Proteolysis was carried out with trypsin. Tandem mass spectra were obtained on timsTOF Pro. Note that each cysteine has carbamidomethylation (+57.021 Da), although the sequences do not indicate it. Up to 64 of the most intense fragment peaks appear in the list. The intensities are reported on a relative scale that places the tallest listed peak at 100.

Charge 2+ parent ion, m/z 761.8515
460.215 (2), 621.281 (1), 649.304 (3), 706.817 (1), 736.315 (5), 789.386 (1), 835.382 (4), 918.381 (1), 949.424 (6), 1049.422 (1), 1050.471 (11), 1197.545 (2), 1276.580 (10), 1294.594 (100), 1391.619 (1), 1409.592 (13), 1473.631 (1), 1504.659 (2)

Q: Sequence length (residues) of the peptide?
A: Its length is 13 residues.

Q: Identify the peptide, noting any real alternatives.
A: IDPFTNVDEDMVK [0.99]

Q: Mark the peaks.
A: {"y11": 1294.594, "y9": 1050.471, "y11-18": 1276.580, "y8": 949.424, "y6": 736.315, "y7": 835.382, "y10": 1197.545, "internal-PFTN": 460.215, "y12-18": 1391.619}

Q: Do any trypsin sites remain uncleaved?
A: The peptide contains none.

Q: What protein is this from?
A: 26S proteasome regulatory subunit RPN1 (PDIGIT_LOCUS15498, A0A9W4USK7), residues 434 to 446.